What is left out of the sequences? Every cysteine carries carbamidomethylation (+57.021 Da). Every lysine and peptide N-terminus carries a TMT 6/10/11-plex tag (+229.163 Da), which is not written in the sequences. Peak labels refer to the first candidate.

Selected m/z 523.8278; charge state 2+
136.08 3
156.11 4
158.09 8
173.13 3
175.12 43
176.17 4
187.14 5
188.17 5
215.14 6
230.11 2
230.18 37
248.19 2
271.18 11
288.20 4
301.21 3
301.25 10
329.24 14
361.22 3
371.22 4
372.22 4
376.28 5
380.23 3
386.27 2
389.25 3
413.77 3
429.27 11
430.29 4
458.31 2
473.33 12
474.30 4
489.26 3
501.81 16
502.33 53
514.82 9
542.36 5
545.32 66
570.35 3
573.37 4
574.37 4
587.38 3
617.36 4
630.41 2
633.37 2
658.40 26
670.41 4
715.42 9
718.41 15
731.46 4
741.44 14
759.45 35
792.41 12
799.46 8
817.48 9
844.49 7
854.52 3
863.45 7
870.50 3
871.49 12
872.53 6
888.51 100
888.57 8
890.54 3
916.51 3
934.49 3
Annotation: 175.12 y1, 288.20 y2, 389.25 y3, 502.33 y4, 617.36 y5, 718.41 y6, 329.24 b1, 430.29 b2, 545.32 b3, 658.40 b4, 759.45 b5, 872.53 b6, 158.09 y1-NH3, 271.18 y2-NH3, 372.22 y3-NH3, 741.44 b5-H2O, 854.52 b6-H2O, 630.41 a4, 731.46 a5, 514.82 prec-H2O++, 187.14 LT-CO internal, 215.14 LT internal
Possible sequences:
* VTDLTLR | 0.99
PTMs: only the fixed ones
Mass error: +7.3 ppm
Share of listed intensity explained: 49%
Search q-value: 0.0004
Protein match: Catalase-peroxidase 1 (katG1, Q7A978)
Residues: 375-381
Neutral mass: 1045.641 Da

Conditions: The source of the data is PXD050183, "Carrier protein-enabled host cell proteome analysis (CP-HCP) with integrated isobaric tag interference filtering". The origin of the sample is Escherichia coli. The sample: strain: DH5-alpha; material: cell lysate digest; medium: LB broth. Enzyme used for proteolysis: trypsin. The mass spectrometer used was Orbitrap Fusion, with HCD as the fragmentation method.